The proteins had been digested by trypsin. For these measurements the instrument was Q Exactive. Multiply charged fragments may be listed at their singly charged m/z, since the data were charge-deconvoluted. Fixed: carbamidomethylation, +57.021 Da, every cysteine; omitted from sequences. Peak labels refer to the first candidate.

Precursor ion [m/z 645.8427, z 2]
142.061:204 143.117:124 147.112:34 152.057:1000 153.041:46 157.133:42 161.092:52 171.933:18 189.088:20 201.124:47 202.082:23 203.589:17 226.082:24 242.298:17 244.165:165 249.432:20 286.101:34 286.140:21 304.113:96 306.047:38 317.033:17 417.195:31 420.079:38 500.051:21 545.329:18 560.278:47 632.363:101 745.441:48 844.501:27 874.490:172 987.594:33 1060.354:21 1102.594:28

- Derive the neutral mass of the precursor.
  1289.671 Da. Working: subtract the proton mass 1.00728 from the m/z, then multiply by 2.

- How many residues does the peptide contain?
  12 amino acid residues.

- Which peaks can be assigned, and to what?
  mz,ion
147.112,y1
161.092,a2
189.088,b2
286.101,b3-H2O
304.113,b3
417.195,b4
545.329,y5
632.363,y6
745.441,y7
874.490,y8
1102.594,y10

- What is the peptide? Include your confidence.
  {"TSDIELSSPLTK": "firm, 99%"}

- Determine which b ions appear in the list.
  b2, b3 and b4.